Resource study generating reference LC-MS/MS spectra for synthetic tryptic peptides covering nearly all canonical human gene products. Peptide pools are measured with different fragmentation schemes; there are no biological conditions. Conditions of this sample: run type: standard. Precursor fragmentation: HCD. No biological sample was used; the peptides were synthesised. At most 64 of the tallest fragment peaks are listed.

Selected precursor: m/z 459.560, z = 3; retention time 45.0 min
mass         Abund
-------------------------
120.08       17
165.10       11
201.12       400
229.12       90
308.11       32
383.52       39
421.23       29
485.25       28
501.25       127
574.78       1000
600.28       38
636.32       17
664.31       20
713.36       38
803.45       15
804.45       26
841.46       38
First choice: DIFC(cam)KLDYFR - firm
PTMs: carbamidomethylation on C4; Molecular formula: C64H93N15O17S; Cleavages seen: 6 of 9
Matched peaks:
Imm-F: 120.08
a2: 201.12
b2: 229.12
internal FC(cam): 308.11
y8^3+: 383.52
y6^2+: 421.23
y3: 485.25
y7^2+: 501.25
y8^2+: 574.78
y4: 600.28
a5: 636.32
b5: 664.31
y5: 713.36
y6: 841.46